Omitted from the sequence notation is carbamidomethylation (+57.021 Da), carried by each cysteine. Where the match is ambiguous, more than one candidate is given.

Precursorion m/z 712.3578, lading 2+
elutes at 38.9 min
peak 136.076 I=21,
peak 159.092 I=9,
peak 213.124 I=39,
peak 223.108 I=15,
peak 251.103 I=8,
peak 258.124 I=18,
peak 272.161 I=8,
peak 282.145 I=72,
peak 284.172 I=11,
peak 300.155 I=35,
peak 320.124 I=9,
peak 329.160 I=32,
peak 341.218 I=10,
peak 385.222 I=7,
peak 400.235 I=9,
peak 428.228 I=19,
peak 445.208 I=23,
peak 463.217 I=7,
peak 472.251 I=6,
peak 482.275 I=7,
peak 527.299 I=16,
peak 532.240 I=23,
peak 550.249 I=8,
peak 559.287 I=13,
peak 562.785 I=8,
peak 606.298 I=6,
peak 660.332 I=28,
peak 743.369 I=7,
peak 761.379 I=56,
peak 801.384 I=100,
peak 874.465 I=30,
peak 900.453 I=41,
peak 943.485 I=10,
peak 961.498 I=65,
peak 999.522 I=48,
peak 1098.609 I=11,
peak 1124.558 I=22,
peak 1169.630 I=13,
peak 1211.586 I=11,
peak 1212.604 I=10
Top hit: [+42.0106]-GLSYSLTTSSTHK, firm, 99%
Modifications: acetylation on the N-terminus; Calculated mass: 1422.6991 Da; Mass error: +1.4 ppm; Bond coverage: 10 of 12; Neutral mass: 1422.701 Da
Identified fragments: y2 +HK 284.17, y3 +T 385.22, y4 +S 472.25, y5 +S 559.29, y6 +T 660.33, y7 +T 761.38, y8 +L 874.47, y9 +S 961.50, y10 +Y 1124.56, y10++ 562.79, y11 +S 1211.59, y11++ 606.30, b2 +[+42.0106]-GL 213.12, b3 +S 300.16, b4 +Y 463.22, b5 +S 550.25, y7-H2O 743.37, y9-H2O 943.49, b3-H2O 282.15, b4-H2O 445.21, b5-H2O 532.24, a3 272.16, internal SY-CO 223.11, internal SY 251.10, immonium Y 136.08

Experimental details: organism=Homo sapiens. Proteolysis was carried out with trypsin. The spectra were recorded with HCD fragmentation.